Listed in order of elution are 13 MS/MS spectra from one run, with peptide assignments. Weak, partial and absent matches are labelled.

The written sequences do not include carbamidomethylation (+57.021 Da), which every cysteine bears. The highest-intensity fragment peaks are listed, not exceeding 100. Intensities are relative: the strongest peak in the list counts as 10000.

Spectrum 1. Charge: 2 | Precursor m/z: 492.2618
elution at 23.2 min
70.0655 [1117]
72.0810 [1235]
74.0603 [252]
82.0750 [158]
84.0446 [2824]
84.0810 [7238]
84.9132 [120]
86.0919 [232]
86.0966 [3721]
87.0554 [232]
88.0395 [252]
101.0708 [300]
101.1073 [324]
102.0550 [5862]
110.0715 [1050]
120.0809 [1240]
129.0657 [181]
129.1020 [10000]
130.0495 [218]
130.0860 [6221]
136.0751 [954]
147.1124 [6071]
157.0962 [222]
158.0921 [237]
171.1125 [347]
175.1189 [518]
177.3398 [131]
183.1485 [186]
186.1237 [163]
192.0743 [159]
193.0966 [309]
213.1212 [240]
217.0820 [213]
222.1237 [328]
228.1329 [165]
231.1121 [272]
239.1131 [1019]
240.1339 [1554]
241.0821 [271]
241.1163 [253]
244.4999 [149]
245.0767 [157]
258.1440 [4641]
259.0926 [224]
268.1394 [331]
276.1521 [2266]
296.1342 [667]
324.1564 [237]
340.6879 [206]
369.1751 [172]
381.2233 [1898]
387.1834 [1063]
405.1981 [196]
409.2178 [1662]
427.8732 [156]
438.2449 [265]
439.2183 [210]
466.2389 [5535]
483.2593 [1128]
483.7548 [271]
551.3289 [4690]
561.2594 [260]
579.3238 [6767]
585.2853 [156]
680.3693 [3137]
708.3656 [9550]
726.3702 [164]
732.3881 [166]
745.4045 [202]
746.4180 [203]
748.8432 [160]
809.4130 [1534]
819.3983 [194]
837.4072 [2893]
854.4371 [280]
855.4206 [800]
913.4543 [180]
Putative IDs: none found

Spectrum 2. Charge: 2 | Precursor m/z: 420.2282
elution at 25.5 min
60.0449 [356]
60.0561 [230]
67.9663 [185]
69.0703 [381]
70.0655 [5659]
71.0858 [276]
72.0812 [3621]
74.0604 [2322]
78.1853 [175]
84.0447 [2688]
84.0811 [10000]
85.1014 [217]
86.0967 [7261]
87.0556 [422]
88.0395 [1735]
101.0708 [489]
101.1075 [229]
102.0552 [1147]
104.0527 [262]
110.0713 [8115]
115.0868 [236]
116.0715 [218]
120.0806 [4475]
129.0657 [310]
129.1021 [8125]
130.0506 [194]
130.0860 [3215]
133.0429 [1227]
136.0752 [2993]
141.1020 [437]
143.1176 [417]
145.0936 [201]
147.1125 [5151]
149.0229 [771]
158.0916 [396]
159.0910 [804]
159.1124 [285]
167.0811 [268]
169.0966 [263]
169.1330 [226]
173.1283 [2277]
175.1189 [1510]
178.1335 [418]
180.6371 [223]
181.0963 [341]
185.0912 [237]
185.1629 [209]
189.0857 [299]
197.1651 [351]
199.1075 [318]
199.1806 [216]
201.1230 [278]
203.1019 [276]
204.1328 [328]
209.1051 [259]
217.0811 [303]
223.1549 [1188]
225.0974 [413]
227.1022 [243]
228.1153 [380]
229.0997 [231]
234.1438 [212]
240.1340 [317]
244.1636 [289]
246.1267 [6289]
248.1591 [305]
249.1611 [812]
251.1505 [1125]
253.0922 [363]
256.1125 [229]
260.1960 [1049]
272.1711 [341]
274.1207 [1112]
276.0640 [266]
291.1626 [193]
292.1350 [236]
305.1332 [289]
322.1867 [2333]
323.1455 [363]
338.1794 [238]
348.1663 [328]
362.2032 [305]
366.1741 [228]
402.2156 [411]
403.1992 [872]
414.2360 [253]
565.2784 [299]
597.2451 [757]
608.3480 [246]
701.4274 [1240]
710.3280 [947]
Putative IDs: no reliable match

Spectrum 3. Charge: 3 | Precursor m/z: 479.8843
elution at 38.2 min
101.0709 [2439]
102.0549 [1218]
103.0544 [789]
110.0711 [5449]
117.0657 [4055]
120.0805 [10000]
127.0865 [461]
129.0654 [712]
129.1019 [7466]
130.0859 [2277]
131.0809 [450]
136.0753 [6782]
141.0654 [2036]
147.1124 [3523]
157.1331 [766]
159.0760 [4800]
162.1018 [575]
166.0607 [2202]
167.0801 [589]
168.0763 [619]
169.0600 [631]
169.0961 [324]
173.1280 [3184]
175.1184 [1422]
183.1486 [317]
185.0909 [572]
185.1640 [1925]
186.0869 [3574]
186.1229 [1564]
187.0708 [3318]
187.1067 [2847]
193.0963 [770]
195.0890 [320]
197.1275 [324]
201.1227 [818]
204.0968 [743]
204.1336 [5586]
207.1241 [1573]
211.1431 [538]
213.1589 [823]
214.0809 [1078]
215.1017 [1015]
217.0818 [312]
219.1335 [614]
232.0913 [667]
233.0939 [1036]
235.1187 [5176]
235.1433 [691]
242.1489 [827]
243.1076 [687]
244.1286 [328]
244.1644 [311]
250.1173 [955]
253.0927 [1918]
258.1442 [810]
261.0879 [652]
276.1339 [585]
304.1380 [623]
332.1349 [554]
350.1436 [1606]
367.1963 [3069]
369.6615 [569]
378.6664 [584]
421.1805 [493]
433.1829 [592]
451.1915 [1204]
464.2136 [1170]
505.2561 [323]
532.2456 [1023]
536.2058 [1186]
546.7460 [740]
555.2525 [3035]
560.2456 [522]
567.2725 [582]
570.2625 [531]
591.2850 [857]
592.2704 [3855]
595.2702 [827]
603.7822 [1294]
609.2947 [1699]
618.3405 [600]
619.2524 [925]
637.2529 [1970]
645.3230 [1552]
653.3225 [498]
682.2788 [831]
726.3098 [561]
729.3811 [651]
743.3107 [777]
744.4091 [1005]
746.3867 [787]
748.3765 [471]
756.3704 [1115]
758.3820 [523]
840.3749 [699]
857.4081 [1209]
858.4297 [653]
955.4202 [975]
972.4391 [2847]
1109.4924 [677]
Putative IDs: not identified

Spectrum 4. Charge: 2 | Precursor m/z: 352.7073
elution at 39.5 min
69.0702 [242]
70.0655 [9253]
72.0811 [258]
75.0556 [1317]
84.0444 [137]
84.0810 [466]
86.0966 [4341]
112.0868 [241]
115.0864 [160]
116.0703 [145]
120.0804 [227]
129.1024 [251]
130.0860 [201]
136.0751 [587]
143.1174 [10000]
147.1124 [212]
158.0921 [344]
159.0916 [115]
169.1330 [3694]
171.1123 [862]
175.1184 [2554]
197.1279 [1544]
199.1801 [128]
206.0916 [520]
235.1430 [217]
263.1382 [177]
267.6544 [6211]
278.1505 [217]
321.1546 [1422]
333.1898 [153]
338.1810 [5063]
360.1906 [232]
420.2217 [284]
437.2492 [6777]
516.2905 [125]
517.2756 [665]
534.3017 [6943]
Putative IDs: no reliable match

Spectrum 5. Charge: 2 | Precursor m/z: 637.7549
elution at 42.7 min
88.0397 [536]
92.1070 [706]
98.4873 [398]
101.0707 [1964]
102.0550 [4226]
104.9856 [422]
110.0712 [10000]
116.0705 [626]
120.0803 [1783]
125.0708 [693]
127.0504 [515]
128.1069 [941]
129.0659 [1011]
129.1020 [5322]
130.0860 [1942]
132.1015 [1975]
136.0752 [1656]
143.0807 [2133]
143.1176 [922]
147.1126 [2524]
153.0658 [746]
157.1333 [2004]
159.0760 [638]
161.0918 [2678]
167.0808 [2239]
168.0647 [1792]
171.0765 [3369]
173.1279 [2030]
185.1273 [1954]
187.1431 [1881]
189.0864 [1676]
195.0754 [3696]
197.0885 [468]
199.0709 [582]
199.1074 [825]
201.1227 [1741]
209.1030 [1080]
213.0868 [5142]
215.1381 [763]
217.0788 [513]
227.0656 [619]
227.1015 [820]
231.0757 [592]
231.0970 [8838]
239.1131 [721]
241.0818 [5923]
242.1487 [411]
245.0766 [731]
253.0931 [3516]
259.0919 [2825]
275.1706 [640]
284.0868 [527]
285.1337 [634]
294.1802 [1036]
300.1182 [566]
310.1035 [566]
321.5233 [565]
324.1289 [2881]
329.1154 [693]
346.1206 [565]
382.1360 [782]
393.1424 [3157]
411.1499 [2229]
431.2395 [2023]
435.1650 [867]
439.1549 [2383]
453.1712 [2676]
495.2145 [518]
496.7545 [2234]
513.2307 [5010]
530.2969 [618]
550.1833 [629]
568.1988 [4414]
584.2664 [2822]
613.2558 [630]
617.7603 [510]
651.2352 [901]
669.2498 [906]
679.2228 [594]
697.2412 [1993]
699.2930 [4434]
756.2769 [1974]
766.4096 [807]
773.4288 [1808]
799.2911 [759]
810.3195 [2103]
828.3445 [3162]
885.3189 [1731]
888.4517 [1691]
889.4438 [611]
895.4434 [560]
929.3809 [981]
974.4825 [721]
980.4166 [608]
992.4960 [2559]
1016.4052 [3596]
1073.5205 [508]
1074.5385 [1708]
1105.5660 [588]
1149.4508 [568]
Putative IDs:
1. EESTEDAHDEL [95%]
Modifications: none | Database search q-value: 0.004 | Protein: HSP90B (MEDL_30224, A0A8S3SEB5)
Labelled peaks: immonium D (88.0397), a1 (102.0550), immonium H (110.0712), y1 (132.1015), a2 (231.0970), b2-H2O (241.0818), b2 (259.0919), internal DAH (324.1289), b3 (346.1206), internal HDE (382.1360), internal DAHD (439.1549), internal EDAH (453.1712), y4-H2O (495.2145), y4 (513.2307), y5 (584.2664), y6 (699.2930), y7-H2O (810.3195), y7 (828.3445), y8 (929.3809), y9 (1016.4052)

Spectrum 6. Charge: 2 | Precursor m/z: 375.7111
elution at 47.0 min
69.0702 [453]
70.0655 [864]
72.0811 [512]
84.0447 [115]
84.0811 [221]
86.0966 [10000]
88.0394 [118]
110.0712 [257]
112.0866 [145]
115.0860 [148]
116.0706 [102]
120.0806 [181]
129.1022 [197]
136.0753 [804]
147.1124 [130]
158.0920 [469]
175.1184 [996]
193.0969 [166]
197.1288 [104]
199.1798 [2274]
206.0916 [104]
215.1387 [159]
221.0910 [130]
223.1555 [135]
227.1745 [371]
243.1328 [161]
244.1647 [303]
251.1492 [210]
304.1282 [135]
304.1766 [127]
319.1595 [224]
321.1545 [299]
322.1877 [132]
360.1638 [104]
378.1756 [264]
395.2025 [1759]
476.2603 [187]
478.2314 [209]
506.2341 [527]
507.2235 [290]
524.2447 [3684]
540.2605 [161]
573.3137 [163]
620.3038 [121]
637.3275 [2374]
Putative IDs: unassigned

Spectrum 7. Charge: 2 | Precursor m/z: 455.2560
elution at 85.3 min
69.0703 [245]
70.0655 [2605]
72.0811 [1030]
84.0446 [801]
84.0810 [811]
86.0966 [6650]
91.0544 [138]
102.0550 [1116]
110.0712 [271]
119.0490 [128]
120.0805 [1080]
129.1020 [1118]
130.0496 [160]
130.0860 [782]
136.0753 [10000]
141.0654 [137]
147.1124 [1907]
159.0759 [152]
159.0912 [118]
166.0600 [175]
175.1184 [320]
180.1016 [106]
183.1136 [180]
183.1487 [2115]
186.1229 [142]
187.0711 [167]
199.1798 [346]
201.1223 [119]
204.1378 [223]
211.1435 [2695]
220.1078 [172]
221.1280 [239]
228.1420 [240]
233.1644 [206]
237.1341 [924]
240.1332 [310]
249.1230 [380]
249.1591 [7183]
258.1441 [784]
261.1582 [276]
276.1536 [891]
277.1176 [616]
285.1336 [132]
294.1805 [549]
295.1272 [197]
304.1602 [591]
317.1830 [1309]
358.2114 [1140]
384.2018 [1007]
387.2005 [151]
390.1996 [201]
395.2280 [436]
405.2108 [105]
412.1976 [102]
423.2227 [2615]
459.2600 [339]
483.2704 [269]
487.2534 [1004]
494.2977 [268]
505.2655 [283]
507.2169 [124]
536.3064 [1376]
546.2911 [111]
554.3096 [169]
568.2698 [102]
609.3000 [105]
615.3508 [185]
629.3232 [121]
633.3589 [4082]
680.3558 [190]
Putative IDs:
1. YIPLFEK [90%]
Modifications: none | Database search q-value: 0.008 | Protein: NAP1L1 (MEDL_5331, A0A8S3Q040)
Labelled peaks: immonium P (70.0655), immonium E-H2O (84.0446), immonium K-NH3 (84.0810), immonium L/I (86.0966), immonium E (102.0550), immonium F (120.0805), y1-H2O (129.1020), y1-NH3 (130.0860), immonium Y (136.0753), y1 (147.1124), internal IP-CO (183.1487), internal IP (211.1435), internal LF-CO (233.1644), internal FE-CO (249.1230), a2 (249.1591), y2-H2O (258.1441), internal LF (261.1582), y2 (276.1536), internal FE (277.1176), y5²⁺ (317.1830), internal PLF (358.2114), internal LFE (390.1996), y3-H2O (405.2108), y3 (423.2227), internal PLFE (487.2534), y4 (536.3064), y5-H2O (615.3508), y5 (633.3589)

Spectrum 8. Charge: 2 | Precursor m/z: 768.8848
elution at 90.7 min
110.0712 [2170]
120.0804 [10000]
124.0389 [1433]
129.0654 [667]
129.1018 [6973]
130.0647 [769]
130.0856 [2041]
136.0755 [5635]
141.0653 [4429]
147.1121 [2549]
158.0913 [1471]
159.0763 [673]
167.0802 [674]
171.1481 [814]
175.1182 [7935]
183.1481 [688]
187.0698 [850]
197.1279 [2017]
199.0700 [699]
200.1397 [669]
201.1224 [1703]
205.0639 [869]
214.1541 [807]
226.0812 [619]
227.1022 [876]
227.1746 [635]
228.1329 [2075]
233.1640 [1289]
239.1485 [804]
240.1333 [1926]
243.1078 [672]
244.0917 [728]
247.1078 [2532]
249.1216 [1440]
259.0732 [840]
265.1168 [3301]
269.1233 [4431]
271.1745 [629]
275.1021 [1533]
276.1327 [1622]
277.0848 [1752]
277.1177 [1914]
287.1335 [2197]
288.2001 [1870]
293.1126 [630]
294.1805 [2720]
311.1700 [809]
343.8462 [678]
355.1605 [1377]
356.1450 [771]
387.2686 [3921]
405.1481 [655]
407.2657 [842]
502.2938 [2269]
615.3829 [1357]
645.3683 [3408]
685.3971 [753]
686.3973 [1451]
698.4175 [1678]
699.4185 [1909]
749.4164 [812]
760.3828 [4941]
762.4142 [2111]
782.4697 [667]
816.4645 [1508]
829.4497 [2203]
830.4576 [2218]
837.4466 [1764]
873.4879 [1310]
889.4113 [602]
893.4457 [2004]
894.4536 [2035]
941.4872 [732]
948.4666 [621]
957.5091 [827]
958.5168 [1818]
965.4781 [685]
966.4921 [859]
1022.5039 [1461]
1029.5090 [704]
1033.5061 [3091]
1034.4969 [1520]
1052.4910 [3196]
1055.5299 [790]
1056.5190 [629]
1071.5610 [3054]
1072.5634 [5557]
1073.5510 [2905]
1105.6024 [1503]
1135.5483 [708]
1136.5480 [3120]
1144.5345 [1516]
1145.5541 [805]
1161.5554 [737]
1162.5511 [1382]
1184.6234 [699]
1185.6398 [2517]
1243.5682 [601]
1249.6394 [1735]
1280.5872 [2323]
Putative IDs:
1. QKDIYEDILEDR [80%]
2. another sequence or form [20%]
Labelled peaks: immonium Y (136.0755), y1-NH3 (158.0913), y1 (175.1182), b2-H2O (239.1485), b2-NH3 (240.1333), b3-NH3 (355.1605), y5 (645.3683), y6 (760.3828), y7 (889.4113), y8-H2O (1034.4969), y8 (1052.4910), y10 (1280.5872)

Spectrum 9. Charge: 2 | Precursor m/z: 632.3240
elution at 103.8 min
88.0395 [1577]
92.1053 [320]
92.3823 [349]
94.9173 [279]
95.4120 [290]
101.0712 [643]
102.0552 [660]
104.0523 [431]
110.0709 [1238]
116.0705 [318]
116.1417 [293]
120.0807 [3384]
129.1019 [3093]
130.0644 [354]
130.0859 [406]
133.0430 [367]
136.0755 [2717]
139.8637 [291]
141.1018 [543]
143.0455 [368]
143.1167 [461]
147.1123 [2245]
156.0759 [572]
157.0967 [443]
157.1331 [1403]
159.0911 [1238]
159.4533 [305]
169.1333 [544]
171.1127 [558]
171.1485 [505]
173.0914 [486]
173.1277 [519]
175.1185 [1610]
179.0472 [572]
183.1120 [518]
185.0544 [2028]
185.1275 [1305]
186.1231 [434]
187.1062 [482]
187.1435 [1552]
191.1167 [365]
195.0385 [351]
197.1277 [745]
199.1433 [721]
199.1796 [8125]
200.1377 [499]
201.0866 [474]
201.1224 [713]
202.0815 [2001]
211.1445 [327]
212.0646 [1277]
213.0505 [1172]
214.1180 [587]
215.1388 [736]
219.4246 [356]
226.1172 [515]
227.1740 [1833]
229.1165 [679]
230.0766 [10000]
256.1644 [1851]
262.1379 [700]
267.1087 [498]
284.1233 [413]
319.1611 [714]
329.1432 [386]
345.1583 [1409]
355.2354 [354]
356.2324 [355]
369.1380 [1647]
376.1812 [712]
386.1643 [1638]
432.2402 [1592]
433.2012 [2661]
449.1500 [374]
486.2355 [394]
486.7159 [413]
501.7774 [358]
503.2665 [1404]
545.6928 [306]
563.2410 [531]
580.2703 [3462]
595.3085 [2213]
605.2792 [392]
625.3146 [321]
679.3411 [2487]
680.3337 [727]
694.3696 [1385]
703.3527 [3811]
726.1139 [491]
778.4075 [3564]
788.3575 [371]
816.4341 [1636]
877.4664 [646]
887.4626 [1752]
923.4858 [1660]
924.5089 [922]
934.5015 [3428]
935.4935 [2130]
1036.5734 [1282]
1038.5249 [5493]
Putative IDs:
1. DNVGVVVFGNDK as its M+1 isotope [90%]
Modifications: none
Labelled peaks: a1 (88.0395), immonium F (120.0807), y1-H2O (129.1019), y1-NH3 (130.0859), y1 (147.1123), a2 (202.0815), b2-H2O (212.0646), b2-NH3 (213.0505), b2 (230.0766), internal VGV (256.1644), y2 (262.1379), b3 (329.1432), internal VGVV (355.2354), b4-NH3 (369.1380), y3 (376.1812), b4 (386.1643), y4 (433.2012), y5-NH3 (563.2410), y5 (580.2703), y6 (679.3411), y7 (778.4075), y8 (877.4664), b9 (887.4626), y9 (934.5015)

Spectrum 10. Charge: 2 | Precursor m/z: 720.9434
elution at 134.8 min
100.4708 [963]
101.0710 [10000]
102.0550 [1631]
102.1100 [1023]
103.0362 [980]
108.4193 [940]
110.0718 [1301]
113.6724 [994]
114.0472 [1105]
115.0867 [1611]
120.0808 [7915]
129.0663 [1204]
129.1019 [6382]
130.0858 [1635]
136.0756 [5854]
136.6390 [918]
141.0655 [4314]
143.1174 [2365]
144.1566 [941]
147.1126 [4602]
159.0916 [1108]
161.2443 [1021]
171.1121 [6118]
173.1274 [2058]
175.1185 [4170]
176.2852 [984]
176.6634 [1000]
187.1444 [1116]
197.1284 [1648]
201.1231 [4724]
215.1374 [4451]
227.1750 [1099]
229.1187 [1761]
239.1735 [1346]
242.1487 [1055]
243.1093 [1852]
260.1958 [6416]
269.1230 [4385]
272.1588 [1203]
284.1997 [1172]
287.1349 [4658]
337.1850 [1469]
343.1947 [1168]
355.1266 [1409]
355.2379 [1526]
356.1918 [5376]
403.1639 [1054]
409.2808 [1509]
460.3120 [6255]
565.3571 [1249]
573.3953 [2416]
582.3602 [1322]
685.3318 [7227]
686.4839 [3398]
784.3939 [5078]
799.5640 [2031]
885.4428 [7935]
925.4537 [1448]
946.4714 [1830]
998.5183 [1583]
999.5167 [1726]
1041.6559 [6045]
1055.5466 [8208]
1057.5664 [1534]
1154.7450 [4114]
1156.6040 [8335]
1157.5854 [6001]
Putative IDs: none found

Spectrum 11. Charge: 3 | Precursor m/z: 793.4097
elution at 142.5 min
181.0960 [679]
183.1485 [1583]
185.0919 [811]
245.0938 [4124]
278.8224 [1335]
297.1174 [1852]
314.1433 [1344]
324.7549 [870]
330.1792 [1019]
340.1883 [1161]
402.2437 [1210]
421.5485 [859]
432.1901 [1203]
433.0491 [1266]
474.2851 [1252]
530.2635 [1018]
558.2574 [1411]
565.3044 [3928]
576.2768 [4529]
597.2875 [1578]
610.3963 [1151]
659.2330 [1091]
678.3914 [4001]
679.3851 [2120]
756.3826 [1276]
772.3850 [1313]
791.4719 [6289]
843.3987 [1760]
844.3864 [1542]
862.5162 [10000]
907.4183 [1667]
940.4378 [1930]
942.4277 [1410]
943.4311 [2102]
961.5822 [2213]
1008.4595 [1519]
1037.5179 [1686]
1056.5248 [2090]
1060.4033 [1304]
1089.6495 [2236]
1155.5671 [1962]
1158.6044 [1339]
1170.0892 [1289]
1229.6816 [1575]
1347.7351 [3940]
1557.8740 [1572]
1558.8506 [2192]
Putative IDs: unknown

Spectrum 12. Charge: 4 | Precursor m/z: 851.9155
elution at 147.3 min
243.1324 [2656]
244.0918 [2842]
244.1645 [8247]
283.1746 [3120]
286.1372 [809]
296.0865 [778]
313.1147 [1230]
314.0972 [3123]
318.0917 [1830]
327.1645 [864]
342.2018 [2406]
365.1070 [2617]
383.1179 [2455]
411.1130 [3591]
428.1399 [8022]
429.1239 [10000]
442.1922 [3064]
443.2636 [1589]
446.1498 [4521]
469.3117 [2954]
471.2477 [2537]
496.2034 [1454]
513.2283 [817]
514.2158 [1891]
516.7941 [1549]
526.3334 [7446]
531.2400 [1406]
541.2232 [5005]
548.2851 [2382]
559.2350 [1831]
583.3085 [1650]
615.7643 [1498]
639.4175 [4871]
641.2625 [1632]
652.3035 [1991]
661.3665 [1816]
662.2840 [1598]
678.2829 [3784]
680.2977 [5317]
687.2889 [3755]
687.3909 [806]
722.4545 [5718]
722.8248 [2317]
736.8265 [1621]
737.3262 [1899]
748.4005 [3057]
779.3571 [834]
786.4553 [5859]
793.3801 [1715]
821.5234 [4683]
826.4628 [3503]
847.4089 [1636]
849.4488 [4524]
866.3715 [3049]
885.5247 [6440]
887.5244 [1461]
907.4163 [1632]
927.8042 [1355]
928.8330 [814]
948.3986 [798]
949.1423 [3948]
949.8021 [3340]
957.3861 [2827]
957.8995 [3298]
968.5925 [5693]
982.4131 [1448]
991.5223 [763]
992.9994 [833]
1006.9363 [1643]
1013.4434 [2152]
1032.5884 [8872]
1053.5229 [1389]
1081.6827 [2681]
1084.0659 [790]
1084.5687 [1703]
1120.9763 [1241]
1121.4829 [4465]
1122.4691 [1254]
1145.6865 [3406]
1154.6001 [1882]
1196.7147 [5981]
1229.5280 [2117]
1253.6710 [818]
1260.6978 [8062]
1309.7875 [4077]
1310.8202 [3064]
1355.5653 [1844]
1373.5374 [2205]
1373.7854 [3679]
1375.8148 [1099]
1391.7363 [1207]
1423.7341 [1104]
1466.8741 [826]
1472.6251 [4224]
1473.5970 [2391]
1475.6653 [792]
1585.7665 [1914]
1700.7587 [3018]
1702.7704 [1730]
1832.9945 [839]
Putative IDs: none found

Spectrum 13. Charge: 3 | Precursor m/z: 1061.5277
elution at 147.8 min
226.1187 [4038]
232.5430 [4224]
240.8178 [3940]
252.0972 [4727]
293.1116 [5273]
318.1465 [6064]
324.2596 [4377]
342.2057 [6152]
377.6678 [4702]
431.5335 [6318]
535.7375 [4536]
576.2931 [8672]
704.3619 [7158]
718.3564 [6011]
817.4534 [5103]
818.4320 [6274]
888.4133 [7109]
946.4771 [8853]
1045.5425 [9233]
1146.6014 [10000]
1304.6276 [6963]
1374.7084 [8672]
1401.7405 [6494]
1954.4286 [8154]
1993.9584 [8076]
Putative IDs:
1. M(+15.99)GITLWPSTGTVANTDFDITVEIQDSAGVK [90%]
Modifications: oxidation on M1 | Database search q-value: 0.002
Labelled peaks: b3 (318.1465), y6 (576.2931), y7 (704.3619), b6 (718.3564), y8 (817.4534), y9 (946.4771), y10 (1045.5425), y11 (1146.6014), y13 (1374.7084)

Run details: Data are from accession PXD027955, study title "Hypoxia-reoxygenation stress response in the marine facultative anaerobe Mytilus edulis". Sample from Mytilus edulis. Cleavage enzyme: trypsin. Instrument for these spectra: Q Exactive.